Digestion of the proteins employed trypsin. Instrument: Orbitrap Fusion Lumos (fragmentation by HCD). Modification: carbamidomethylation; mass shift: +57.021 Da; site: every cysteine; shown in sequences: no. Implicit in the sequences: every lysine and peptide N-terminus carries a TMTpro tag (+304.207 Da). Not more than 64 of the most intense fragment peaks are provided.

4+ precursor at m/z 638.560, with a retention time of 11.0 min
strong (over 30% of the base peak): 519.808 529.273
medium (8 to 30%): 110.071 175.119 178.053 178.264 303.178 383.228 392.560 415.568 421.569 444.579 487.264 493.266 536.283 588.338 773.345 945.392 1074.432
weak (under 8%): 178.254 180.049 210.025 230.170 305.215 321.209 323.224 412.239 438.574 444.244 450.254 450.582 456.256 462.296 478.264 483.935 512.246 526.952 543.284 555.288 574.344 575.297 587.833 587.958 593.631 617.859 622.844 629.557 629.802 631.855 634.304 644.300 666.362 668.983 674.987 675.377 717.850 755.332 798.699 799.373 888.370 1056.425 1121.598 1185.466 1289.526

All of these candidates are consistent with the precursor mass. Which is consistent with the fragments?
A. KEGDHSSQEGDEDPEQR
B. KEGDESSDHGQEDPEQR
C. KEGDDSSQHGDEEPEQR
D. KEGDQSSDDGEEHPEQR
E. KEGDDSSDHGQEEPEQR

A, sequence KEGDHSSQEGDEDPEQR. Counting the matched b and y ions gives 22 for A, 9 for B, 6 for C, 6 for D and 6 for E.

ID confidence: 0.99
Peak annotations: 175.119 is y1, 303.178 is y2, 529.273 is y4, 644.300 is y5, 773.345 is y6, 888.370 is y7, 945.392 is y8, 1074.432 is y9, 1289.526 is y11, 462.296 is b3++, 519.808 is b4++, 588.338 is b5++, 392.560 is b5+++, 631.855 is b6++, 421.569 is b6+++, 675.377 is b7++, 450.582 is b7+++, 493.266 is b8+++, 536.283 is b9+++, 555.288 is b10+++, 593.631 is b11+++, 674.987 is b13+++, 512.246 is y4-NH3, 755.332 is y6-H2O, 1056.425 is y9-H2O, 1185.466 is y10-NH3, 622.844 is b6-H2O++, 666.362 is b7-H2O++, 634.304 is precursor-NH3++++, 110.071 is H immonium, 305.215 is cleaved tag